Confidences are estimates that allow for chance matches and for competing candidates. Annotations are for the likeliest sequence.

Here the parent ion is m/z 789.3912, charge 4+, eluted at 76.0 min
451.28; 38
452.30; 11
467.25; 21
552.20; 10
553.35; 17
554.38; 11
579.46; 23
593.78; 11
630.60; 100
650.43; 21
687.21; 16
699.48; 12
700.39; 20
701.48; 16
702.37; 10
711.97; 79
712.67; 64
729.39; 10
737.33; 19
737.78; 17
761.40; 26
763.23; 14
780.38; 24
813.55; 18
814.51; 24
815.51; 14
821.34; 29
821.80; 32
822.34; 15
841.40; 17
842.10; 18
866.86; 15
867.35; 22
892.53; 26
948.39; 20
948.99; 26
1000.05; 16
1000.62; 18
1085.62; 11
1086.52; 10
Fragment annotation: 451.28 -> y1 +K[TMTpro], 579.46 -> y2 +Q, 650.43 -> y3 +A, 467.25 -> y6^2 +PSV, 630.60 -> y9^2 +PTQ, 711.97 -> y10^2 +Y, 761.40 -> y11^2 +V, 841.40 -> y12^2 +C[Carbamidomethyl], 1085.62 -> b6, 866.86 -> b12^2, 948.39 -> b13^2 +Y, 452.30 -> y1+i
Rank 1: [TMTpro]-VFC[Carbamidomethyl]NMETGETC[Carbamidomethyl]VYPTQPSVAQK[TMTpro]
Confidence: highly likely, 90%
Mods: a TMTpro tag on the N-terminus, carbamidomethylation on C3, carbamidomethylation on C11 and a TMTpro tag on K22
Explained intensity: 41%
Protein: Collagen alpha-1(I) chain (COL1A1, P02452)
Organism: Homo sapiens
Stretches of unproven order: V1-E6, T7-T10, P14-Q16, P17-V19

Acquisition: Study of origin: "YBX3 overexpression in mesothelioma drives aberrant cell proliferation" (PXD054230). The sample was taken from Homo sapiens. The sample: material: cultured cells; mixed conditions: mesothelioma patient-derived cell lines 7T, 8T, 13T and healthy primary control cells. Peptides were produced with trypsin as the protease. Precursors were fragmented using CID; instrument: Orbitrap Fusion Lumos. Fragments were measured at unit resolution, so match them within 0.5 m/z.